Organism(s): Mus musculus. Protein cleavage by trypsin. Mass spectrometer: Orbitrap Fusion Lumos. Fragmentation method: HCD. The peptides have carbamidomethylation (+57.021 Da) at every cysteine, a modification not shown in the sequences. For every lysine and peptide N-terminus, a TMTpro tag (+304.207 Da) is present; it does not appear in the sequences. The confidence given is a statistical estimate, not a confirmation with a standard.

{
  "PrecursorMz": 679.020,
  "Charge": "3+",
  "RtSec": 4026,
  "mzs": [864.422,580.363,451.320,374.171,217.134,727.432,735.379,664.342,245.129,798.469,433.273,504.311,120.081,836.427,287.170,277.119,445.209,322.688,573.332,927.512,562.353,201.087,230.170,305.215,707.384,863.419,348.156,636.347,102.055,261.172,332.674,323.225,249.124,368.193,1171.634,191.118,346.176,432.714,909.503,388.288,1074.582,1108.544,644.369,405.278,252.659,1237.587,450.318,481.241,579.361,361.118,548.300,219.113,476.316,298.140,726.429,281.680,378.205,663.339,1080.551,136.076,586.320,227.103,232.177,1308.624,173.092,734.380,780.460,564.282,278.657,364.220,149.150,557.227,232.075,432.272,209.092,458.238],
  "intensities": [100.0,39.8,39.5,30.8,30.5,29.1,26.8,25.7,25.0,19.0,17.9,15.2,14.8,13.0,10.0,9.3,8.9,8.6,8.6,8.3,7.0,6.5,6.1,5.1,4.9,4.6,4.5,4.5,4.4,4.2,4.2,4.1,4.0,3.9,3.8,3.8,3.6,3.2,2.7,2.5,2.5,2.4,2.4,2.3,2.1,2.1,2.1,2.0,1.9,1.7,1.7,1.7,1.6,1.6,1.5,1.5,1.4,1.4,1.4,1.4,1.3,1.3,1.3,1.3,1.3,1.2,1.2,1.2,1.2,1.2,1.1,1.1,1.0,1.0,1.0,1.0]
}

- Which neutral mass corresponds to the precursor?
  Neutral mass: 2034.038 Da; formula: (m/z − 1.00728) × 3.

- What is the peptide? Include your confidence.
  QACAEPFEAFEK (0.99)

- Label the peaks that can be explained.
  y1 (451.32), y2 (580.36), y3 (727.43), y3²⁺ (364.22), y4 (798.47), y5 (927.51), y6 (1074.58), y7 (1171.63), y7²⁺ (586.32), b1 (433.27), b2 (504.31), b3 (664.34), b4 (735.38), b5 (864.42), b7 (1108.54), b8 (1237.59), b9 (1308.62), y2-H2O (562.35), y2-H2O²⁺ (281.68), y4-H2O (780.46), y5-H2O (909.50), a1 (405.28), a2 (476.32), a3 (636.35), a4 (707.38), a5 (836.43), a7 (1080.55), int. AE-CO (173.09), int. AF-CO (191.12), int. AE (201.09), int. EP-H2O (209.09), int. PF-CO (217.13), int. AF (219.11), int. EP (227.10), int. AC (232.08), int. PF (245.13), int. FE-CO (249.12), int. FE (277.12), int. AEP (298.14), int. FEA (348.16), int. CAE (361.12), int. EPF (374.17), int. AEPF (445.21), E immonium (102.06), F immonium (120.08), tag ion (305.22)

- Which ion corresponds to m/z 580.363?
  Peak m/z 580.363 -> y2: the last 2 residues (EK), charge 1+.